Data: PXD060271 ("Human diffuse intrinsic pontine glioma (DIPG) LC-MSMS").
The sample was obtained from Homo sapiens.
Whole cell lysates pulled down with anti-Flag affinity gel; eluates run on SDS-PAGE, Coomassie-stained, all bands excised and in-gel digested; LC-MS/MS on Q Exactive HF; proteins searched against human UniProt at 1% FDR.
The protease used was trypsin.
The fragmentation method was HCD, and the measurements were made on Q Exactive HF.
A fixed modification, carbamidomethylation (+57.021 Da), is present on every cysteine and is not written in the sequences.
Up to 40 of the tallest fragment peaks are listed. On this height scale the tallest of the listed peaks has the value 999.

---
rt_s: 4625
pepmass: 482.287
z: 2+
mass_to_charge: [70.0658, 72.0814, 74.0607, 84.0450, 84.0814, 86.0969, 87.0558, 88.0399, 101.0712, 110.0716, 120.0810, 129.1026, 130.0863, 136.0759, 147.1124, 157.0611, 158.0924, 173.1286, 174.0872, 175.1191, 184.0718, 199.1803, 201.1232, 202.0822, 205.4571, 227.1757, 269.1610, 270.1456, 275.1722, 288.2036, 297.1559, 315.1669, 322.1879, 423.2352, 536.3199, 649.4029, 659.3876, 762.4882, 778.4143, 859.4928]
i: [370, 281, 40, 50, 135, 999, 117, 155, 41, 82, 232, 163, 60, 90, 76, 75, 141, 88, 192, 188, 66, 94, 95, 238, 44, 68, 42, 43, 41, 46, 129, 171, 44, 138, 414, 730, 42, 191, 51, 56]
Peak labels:
* 175.1191 = y1
* 322.1879 = y2
* 423.2352 = y3
* 536.3199 = y4
* 649.4029 = y5
* 762.4882 = y6
* 202.0822 = b2
* 315.1669 = b3
* 158.0924 = y1-17
* 184.0718 = b2-18
* 297.1559 = b3-18
* 87.0558 = a1
* 174.0872 = a2
* 173.1286 = internal SI-28
* 199.1803 = internal II-28
* 201.1232 = internal SI
* 227.1757 = internal II
* 74.0607 = imm(T)
* 86.0969 = imm(L/I)
* 120.0810 = imm(F)
ID: NSIILTFR
Match confidence: 0.99
Modified residues: none
Elemental formula: C44H74N12O12
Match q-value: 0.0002
Source protein: Solute carrier family 25 member 44 (SLC25A44, Q96H78)
Taxon: Homo sapiens
Measured neutral mass: 962.559 Da